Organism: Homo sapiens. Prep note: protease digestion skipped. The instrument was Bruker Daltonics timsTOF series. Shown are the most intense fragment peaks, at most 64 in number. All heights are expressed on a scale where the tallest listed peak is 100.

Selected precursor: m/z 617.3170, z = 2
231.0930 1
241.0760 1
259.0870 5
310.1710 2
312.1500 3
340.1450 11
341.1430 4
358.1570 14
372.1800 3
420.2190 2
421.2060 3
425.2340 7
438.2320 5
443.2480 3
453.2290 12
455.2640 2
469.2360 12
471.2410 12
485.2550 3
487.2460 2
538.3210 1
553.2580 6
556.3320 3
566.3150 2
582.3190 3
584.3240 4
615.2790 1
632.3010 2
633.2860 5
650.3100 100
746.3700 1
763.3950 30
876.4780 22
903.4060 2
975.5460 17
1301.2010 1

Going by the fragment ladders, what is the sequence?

In neutral form, the 2+ precursor at m/z 617.3170 has a mass of 1232.619 Da.

Stepping through the y ions from the C-terminus, beginning from water plus a proton (19.018):
y2 310.1710: +291.1532 = a gap (could be K + Y, in either order)
y3 438.2320: +128.0610 = Q
y4 553.2580: +115.0260 = D
y5 650.3100: +97.0520 = P
y6 763.3950: +113.0850 = L/I
y7 876.4780: +113.0830 = L/I
y8 975.5460: +99.0680 = V
From: last y ion; to: whole peptide (MH+); difference: 258.08 = possibly E + E

b-ion series, N-terminus onward, starting at 1.007 (a proton):
b2 259.0870: +258.0797 = possibly E + E
b3 358.1570: +99.0700 = V
b4 471.2410: +113.0840 = L/I
b5 584.3240: +113.0830 = L/I

What the steps support is [258.0797]VLLPDQ[291.1532]; they leave the rest open. L = Leu or Ile.

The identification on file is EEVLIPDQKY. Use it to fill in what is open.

258.0797: EE, 258.085 by calculation
291.1532: KY, 291.158 by calculation
The whole peptide comes to 1232.629 Da, against 1232.619 measured.

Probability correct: 99%
Peak assignments: 310.1710 [y2]; 438.2320 [y3]; 553.2580 [y4]; 650.3100 [y5]; 763.3950 [y6]; 876.4780 [y7]; 975.5460 [y8]; 259.0870 [b2]; 358.1570 [b3]; 471.2410 [b4]; 584.3240 [b5]; 420.2190 [y3-18]; 421.2060 [y3-17]; 632.3010 [y5-18]; 633.2860 [y5-17]; 746.3700 [y6-17]; 340.1450 [b3-18]; 453.2290 [b4-18]; 566.3150 [b5-18]; 231.0930 [a2]; 443.2480 [a4]; 556.3320 [a5]; 341.1430 [internal PDQ]; 372.1800 [internal DQK]; 469.2360 [internal PDQK]